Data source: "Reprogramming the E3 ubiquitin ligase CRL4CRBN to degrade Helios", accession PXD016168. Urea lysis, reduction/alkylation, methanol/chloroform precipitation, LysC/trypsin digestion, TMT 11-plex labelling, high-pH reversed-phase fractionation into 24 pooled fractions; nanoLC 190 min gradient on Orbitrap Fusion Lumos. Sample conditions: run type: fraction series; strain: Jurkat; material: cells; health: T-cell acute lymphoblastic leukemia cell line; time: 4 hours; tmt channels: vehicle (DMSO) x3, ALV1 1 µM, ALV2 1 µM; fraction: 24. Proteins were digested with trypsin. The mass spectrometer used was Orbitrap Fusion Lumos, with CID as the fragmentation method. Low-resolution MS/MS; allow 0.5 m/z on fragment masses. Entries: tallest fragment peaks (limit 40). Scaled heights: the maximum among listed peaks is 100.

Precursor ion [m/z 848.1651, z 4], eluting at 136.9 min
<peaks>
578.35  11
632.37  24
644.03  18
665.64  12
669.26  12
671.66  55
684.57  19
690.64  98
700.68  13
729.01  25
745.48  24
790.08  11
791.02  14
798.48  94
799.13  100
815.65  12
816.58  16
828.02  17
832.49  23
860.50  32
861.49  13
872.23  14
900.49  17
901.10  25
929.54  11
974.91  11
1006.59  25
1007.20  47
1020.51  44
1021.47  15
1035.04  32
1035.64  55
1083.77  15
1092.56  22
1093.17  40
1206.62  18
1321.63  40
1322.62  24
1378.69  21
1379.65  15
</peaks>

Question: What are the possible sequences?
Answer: [TMT6plex]-C[Carbamidomethyl]IELDC[Carbamidomethyl]WDGPDGM[Oxidation]PVIYHGHTLTTK[TMT6plex]
Assignment confidence: near certain, 99%

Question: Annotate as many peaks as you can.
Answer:
m/z 578.35: y3
m/z 929.54: y6
m/z 644.03: y9^2
m/z 700.68: y10^2
m/z 798.48: y12^2
m/z 872.23: y13^2
m/z 1006.59: y16^2
m/z 671.66: y16^3
m/z 1035.04: y17^2
m/z 690.64: y17^3
m/z 1092.56: y18^2
m/z 729.01: y18^3
m/z 791.02: y19^3
m/z 632.37: b3
m/z 745.48: b4
m/z 860.50: b5
m/z 1020.51: b6
m/z 1206.62: b7
m/z 1321.63: b8
m/z 1378.69: b9
m/z 1083.77: y18-H2O^2
m/z 815.65: b12-H2O^2
m/z 832.49: a5
m/z 900.49: y14^2 or b21^3
m/z 861.49: b5 iso1
m/z 1021.47: b6 iso1
m/z 1322.62: b8 iso1

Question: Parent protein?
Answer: 1-phosphatidylinositol 4,5-bisphosphate phosphodiesterase gamma-1 (PLCG1, P19174), residues 363 to 387.

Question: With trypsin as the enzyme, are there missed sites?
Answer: Missed sites: 0.

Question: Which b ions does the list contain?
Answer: b3, b4, b5, b6, b7, b8 and b9.